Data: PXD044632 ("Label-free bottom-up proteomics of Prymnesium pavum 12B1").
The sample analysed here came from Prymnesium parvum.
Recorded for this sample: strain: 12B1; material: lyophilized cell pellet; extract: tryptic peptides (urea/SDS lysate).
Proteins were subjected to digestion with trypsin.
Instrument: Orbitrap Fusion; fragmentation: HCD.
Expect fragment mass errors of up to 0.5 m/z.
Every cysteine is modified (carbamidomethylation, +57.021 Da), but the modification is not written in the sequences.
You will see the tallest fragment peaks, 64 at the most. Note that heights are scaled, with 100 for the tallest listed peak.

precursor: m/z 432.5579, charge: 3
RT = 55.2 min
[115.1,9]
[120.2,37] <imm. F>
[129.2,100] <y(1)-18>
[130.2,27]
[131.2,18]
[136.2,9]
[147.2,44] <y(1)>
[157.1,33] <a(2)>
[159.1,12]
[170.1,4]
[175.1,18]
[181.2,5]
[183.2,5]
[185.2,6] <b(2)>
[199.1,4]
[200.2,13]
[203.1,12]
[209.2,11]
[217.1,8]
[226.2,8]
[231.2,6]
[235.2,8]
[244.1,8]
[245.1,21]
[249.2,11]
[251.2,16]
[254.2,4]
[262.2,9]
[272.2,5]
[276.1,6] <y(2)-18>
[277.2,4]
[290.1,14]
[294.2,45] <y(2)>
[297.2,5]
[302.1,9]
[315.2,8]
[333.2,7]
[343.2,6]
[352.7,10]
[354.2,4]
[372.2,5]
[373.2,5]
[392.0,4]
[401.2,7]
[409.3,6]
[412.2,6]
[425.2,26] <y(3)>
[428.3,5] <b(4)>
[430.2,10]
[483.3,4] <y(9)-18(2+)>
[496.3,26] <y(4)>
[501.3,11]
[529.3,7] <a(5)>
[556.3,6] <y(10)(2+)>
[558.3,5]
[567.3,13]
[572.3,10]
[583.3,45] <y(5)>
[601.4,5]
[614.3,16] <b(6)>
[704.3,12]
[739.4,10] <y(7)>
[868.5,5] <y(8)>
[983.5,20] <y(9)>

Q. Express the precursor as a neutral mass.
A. It is 1294.652 Da, since (m/z − 1.00728) × 3 gives that value.

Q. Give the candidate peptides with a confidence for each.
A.
1) IAKDEGVSAMFK (0.99)

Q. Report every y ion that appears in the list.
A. y1, y2, y3, y4, y5, y7, y8, y9 and y10.

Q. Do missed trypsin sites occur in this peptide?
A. 1 found, after K3.